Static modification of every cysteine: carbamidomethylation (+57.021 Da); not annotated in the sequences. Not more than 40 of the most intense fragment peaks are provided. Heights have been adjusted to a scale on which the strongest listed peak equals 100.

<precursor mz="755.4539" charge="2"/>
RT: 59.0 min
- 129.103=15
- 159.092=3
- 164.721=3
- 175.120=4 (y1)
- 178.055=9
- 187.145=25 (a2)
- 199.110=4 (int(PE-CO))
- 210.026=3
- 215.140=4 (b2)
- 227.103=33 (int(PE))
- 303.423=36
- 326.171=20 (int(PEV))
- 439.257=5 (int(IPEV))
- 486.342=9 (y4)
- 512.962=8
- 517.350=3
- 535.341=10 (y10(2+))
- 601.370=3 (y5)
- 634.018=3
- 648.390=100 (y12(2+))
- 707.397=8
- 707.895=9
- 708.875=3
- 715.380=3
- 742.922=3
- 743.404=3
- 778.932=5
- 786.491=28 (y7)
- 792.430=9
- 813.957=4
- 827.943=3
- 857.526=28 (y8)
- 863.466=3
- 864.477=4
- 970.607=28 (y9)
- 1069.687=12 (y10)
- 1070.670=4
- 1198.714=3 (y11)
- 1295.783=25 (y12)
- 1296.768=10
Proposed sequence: TIPEVLAGKDVLVR [99%]
Elemental formula: C68H120N18O20 | Monoisotopic mass: 1508.8926 Da | Explained intensity: 68% | Bonds covered: 9 of 13 | From protein: ATP-dependent RNA helicase (Dvir\GJ19298, B4M1G4) | Location: 293-306 | Precursor neutral mass: 1508.893 Da | Order taken from the database: T1-I2, G8-K9, V11-V13

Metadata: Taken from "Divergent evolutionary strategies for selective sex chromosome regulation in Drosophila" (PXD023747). Sample species: Drosophila virilis. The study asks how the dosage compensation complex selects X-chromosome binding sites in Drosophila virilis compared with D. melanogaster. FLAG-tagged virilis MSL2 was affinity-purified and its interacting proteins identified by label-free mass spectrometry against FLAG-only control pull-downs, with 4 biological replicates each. Recorded for this sample: treatment: FLAG pull-down of MSL2vir-FLAG; extract: anti-FLAG affinity purification, on-bead tryptic digest. Digestion: trypsin. Spectra were acquired by HCD fragmentation; the instrument was Q Exactive HF.